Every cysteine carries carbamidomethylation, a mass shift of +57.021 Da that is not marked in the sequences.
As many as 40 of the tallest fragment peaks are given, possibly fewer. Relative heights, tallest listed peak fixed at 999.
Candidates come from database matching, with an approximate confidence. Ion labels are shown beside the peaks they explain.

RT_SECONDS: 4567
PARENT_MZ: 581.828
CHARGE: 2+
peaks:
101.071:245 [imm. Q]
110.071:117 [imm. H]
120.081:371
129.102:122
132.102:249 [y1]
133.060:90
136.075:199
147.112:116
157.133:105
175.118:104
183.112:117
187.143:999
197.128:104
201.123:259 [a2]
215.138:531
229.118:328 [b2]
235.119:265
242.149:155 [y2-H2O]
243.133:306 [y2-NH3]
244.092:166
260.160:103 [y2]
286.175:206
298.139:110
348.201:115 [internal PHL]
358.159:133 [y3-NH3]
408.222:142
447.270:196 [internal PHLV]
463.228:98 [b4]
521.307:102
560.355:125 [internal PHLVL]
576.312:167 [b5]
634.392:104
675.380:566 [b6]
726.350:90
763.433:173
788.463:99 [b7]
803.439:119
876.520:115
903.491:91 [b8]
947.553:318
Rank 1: LDPHLVLDQL
Confidence: 99%
PTMs: none; Elemental formula: C53H87N13O16; Intensity explained: 41%; Precursor neutral mass: 1161.641 Da; Residues whose order the peaks leave open: L1-D2, P3-H4

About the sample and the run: Species sampled: Homo sapiens. Experimental condition: material: cells; treatment: bait: FLAG-S-USP46; extract: tandem affinity purification (anti-FLAG then S-protein). Proteins were subjected to digestion with trypsin. Instrument: Q Exactive, HCD.